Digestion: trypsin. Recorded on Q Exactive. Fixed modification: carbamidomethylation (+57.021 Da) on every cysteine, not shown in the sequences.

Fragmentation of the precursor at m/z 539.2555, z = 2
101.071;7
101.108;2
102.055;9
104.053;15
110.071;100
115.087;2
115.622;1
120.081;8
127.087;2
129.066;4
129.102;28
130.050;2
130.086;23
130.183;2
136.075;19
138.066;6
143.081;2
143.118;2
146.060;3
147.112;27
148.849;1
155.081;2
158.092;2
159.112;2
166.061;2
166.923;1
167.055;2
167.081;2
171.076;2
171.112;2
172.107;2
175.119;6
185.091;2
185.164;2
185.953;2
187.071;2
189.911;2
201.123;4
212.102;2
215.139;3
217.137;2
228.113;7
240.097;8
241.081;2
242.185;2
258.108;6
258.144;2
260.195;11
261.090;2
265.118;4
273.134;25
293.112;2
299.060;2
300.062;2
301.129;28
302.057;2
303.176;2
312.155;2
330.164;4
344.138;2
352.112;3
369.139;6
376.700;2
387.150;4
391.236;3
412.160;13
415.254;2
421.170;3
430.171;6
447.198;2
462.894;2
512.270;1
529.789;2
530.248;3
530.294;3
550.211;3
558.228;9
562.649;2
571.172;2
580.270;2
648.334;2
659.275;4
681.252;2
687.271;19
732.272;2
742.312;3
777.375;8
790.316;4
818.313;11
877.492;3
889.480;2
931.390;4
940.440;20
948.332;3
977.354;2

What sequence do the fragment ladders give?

The precursor at m/z 539.2555, charge 2+, has a neutral mass of 1076.496 Da.

Series: y; read from: C-terminus; start: water plus a proton (19.018):
y1 147.112: +128.094 = K
y2 260.195: +113.083 = L/I
y3 391.236: +131.041 = M
y5 648.334: +257.098 = a gap, perhaps A + W, or C(+57.02) + P, or E + Q
y6 777.375: +129.041 = E
y7 940.440: +163.065 = Y
The gap from the last y ion to the whole peptide (MH+) is 137.06, which corresponds to H

Reading the b ions from the N-terminus, with a proton (1.007) as the start:
b2 301.129: +300.122 = a gap, perhaps H + Y, or N + W
b3 430.171: +129.042 = E
b4 558.228: +128.057 = Q
b5 687.271: +129.043 = E
b6 818.313: +131.042 = M
b7 931.390: +113.077 = L/I
Between the last b ion and the whole peptide (MH+ - H2O): 128.10 = K

It matches HYEQEMLK, which is 1076.496 Da by calculation. These steps cannot tell L from I.

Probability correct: 99%
Assignments: 147.11: y1, 260.20: y2, 391.24: y3, 648.33: y5, 777.38: y6, 940.44: y7, 301.13: b2, 430.17: b3, 558.23: b4, 687.27: b5, 344.14: b5^2, 818.31: b6, 931.39: b7, 129.10: y1-H2O, 130.09: y1-NH3, 242.19: y2-H2O, 412.16: b3-H2O, 273.13: a2, 659.28: a5, 790.32: a6, 530.25: precursor-H2O^2, 240.10: internal-EQ-H2O, 258.11: internal-EQ, 261.09: internal-EM, 265.12: internal-YE-CO, 293.11: internal-YE, 369.14: internal-EQE-H2O, 387.15: internal-EQE, 421.17: internal-YEQ, 550.21: internal-YEQE, 101.07: Q immonium, 101.11: K immonium, 102.06: E immonium, 104.05: M immonium, 110.07: H immonium, 136.08: Y immonium